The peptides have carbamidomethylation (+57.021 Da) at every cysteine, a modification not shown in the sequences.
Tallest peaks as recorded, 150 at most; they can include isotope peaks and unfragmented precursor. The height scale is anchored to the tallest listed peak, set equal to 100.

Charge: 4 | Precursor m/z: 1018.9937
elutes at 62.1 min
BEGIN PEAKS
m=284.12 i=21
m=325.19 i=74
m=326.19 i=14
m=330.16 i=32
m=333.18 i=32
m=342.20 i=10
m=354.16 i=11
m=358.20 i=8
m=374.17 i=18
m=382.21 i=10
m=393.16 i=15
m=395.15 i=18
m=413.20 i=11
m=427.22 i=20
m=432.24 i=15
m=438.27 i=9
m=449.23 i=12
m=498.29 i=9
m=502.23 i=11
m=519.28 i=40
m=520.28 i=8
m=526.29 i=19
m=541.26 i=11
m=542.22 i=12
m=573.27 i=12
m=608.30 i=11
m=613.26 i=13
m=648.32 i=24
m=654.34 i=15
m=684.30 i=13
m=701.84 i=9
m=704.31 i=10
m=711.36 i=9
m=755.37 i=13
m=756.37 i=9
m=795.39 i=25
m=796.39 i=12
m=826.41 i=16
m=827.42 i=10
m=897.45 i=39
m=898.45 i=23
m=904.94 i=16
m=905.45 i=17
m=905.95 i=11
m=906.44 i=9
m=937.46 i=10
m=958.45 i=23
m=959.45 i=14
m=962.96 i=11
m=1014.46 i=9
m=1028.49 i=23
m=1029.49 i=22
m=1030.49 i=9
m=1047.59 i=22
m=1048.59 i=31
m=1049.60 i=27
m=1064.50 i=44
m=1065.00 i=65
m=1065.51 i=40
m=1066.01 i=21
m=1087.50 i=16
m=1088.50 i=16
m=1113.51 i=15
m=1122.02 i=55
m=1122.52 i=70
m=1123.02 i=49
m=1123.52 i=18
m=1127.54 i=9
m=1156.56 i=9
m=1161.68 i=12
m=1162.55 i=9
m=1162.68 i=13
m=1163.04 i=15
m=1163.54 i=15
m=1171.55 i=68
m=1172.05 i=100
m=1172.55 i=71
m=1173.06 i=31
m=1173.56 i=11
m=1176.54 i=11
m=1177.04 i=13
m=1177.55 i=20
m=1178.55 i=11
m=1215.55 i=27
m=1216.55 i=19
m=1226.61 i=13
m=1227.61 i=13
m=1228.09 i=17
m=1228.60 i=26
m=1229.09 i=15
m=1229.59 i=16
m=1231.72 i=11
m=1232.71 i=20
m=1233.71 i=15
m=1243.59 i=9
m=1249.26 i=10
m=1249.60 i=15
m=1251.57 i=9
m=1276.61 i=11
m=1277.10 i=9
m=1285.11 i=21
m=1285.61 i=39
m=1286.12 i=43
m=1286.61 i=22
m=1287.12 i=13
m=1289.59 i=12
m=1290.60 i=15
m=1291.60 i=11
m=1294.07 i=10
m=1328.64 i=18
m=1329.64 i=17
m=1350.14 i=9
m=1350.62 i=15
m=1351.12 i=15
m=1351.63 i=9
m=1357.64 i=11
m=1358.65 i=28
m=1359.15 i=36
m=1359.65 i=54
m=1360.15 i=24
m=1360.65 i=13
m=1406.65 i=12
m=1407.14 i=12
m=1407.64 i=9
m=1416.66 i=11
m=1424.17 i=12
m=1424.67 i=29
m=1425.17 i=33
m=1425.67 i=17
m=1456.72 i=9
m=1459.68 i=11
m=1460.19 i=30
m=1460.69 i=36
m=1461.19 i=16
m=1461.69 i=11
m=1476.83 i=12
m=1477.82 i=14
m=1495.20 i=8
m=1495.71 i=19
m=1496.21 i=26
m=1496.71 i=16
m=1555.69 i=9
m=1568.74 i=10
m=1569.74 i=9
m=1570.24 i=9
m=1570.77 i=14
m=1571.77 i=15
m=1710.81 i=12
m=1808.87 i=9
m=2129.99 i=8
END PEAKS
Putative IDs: {"TDLPVQGPEFAAMFNIVDGFDTHNKIQEYFESVDAK": 0.90}
Formula: C184H270N44O59S; Monoisotopic mass: 4071.9200 Da; Precursor mass error: +6.3 ppm; Explained intensity: 70%; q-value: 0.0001; Protein match: Meso-diaminopimelate D-dehydrogenase (ddh, A3DDX7); Position in protein: 80-115; Taxon: Acetivibrio thermocellus
Marked peaks: internal GPE at 284.12, internal PVQ at 325.19, internal PVQ isotope at 326.19, b3 at 330.16, y3 at 333.18, internal PEF at 374.17, internal PVQG at 382.21, internal MFN at 393.16, b4 at 427.22, y4 at 432.24, internal LPVQ at 438.27, a5 at 498.29, y5 at 519.28, y5 isotope at 520.28, b5 at 526.29, internal PVQGPE at 608.30, y6 at 648.32, b6 at 654.34, b7 at 711.36, y7 at 795.39, y7 isotope at 796.39, y15²⁺ at 904.94, y15²⁺ isotope at 905.45, y15²⁺ 2nd isotope at 905.95, b9 at 937.46, y8 at 958.45, y8 isotope at 959.45, y18²⁺ at 1064.50, y18²⁺ isotope at 1065.00, y18²⁺ 2nd isotope at 1065.51, y18²⁺ 3rd isotope at 1066.01, y9 at 1087.50, y9 isotope at 1088.50, y19²⁺ at 1122.02, y19²⁺ isotope at 1122.52, y19²⁺ 2nd isotope at 1123.02, y19²⁺ 3rd isotope at 1123.52, y20-H2O²⁺ at 1162.55, y20-NH3²⁺ at 1163.04, y20-NH3²⁺ isotope at 1163.54, y20²⁺ at 1171.55, y20²⁺ isotope at 1172.05, y20²⁺ 2nd isotope at 1172.55, y20²⁺ 3rd isotope at 1173.06, y10 at 1215.55, y10 isotope at 1216.55, b12 at 1226.61, b12 isotope at 1227.61, y21²⁺ at 1228.09, y21²⁺ isotope at 1228.60, y21²⁺ 2nd isotope at 1229.09, y21²⁺ 3rd isotope at 1229.59, y22-NH3²⁺ at 1276.61, y22-NH3²⁺ isotope at 1277.10, y22²⁺ at 1285.11, y22²⁺ isotope at 1285.61, y22²⁺ 2nd isotope at 1286.12, y22²⁺ 3rd isotope at 1286.61, y11 at 1328.64, y11 isotope at 1329.64, y23-NH3²⁺ at 1350.14, b13 at 1357.64, y23²⁺ at 1358.65, y23²⁺ isotope at 1359.15, y23²⁺ 2nd isotope at 1359.65, y23²⁺ 3rd isotope at 1360.15, y24²⁺ at 1424.17, y24²⁺ isotope at 1424.67, y24²⁺ 2nd isotope at 1425.17, y24²⁺ 3rd isotope at 1425.67, y12 at 1456.72, y25²⁺ at 1459.68, y25²⁺ isotope at 1460.19, y25²⁺ 2nd isotope at 1460.69, y25²⁺ 3rd isotope at 1461.19, y26²⁺ at 1495.20, y26²⁺ isotope at 1495.71, y26²⁺ 2nd isotope at 1496.21, y26²⁺ 3rd isotope at 1496.71, y27²⁺ at 1568.74, y13 at 1570.77, y13 isotope at 1571.77, y15 at 1808.87

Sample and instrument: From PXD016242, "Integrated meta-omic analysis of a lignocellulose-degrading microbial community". Conditions of this sample: organism: SEM1b microbial consortium (Ruminiclostridium thermocellum, Coprothermobacter proteolyticus, Methanothermobacter thermautotrophicus and others); material: cells from culture; medium: spruce cellulose medium; time: 13 h. The proteins had been digested by trypsin. Instrument and fragmentation method: Q Exactive, HCD.